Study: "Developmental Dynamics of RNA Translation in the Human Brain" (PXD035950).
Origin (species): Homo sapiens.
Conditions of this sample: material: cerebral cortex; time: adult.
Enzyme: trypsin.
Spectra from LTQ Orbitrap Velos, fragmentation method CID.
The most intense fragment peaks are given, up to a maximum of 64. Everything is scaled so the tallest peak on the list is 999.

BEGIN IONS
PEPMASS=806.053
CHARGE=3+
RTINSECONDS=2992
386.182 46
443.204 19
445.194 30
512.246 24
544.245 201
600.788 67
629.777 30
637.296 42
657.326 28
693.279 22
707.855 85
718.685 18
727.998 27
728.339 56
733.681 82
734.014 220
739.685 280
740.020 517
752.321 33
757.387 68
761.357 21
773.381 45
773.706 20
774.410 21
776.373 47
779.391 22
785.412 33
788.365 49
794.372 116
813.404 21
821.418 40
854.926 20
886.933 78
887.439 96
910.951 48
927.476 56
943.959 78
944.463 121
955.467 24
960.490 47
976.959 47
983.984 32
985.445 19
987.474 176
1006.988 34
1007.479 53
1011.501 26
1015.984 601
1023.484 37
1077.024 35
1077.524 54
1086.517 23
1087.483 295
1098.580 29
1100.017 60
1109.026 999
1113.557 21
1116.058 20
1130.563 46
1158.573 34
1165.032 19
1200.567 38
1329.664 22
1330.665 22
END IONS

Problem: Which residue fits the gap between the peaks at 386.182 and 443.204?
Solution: The gap is 57.022, which matches glycine (G), residue mass 57.021.

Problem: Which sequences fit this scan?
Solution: {"AQWGSNMQVTLIPTHDSEVM[Oxidation]R": "99%"}

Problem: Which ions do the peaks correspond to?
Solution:
386.182  b3
443.204  b4
445.194  y7^2+
512.246  y9-64^2+
544.245  y9^2+
600.788  y10^2+
637.296  y5
657.326  y11^2+
707.855  y12^2+
739.685  y19^3+
740.020  y19^3+ M+1
752.321  y6
757.387  y13^2+
821.418  y14^2+
886.933  y15^2+
887.439  y15^2+ M+1
943.959  y16^2+
944.463  y16^2+ M+1
983.984  y18-64^2+
987.474  y17^2+
1006.988  y18-18^2+
1007.479  y18-17^2+
1015.984  y18^2+
1023.484  y9-64
1077.024  y19-64^2+
1077.524  y19-64^2+ M+1
1087.483  y9
1100.017  y19-18^2+
1109.026  y19^2+
1200.567  y10
1329.664  b12
1330.665  b12 M+1